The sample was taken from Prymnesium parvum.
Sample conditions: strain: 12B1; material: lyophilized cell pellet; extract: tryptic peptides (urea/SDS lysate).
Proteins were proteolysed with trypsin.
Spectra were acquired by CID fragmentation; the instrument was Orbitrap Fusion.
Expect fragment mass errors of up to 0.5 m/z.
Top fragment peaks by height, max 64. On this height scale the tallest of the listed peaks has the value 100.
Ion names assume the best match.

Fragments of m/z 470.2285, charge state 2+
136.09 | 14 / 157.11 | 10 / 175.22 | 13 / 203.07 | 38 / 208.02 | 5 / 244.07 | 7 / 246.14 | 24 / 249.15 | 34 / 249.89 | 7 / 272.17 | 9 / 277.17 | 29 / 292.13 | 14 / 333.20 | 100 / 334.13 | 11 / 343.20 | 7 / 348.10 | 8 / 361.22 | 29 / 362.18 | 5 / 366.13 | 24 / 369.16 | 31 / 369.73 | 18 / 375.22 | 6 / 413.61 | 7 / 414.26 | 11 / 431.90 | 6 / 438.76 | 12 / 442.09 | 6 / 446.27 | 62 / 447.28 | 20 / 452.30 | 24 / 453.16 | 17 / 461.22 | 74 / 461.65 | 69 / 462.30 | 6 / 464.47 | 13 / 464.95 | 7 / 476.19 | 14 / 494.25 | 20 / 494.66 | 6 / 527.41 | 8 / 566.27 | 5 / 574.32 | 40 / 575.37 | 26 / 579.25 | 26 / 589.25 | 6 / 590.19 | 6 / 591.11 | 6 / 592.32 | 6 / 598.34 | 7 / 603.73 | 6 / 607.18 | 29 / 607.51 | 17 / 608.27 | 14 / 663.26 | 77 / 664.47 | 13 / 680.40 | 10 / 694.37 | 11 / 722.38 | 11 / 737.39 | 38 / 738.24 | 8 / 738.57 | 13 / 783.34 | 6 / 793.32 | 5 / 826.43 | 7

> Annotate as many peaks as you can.
175.22: y1 +R; 246.14: y2 +A; 333.20: y3 +S; 446.27: y4 +L; 574.32: y5 +Q; 737.39: y6 +Y; 369.16: y6^2+; 203.07: b2 +SD; 366.13: b3 +Y; 494.25: b4 +Q; 607.18: b5 +L; 694.37: b6 +S; 157.11: y1-H2O; 348.10: b3-H2O; 476.19: b4-H2O; 589.25: b5-H2O; 590.19: b5-NH3; 579.25: a5; 461.22: prec-H2O^2+; 136.09: immonium Y; 447.28: y4 M+1; 738.24: y6 M+1

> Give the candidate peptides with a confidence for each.
SDYQLSAR (very high)

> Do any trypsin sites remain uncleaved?
No, none.

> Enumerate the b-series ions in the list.
b2, b3, b4, b5 and b6.